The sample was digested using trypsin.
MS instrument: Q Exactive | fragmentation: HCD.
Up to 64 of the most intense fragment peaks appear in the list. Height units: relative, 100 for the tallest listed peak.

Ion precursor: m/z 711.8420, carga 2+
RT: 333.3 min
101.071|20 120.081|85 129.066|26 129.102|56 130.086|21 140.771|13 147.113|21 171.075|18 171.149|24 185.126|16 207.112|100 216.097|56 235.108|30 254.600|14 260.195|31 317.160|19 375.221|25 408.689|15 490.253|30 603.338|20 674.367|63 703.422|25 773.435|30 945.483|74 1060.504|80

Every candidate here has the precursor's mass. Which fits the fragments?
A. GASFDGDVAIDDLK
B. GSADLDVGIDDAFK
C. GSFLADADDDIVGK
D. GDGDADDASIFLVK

A (GASFDGDVAIDDLK). Ion types: b and y; matched: 11 for A, 2 for B, 1 for C and 1 for D.

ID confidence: 99%
Fragment matches: 101.071 -> a2, 120.081 -> imm F, 129.066 -> b2, 129.102 -> y1-H2O, 130.086 -> y1-NH3, 147.113 -> y1, 185.126 -> internal-AI, 207.112 -> internal-SF-CO, 216.097 -> b3, 235.108 -> internal-SF, 260.195 -> y2, 375.221 -> y3, 490.253 -> y4, 603.338 -> y5, 674.367 -> y6, 773.435 -> y7, 945.483 -> y9, 1060.504 -> y10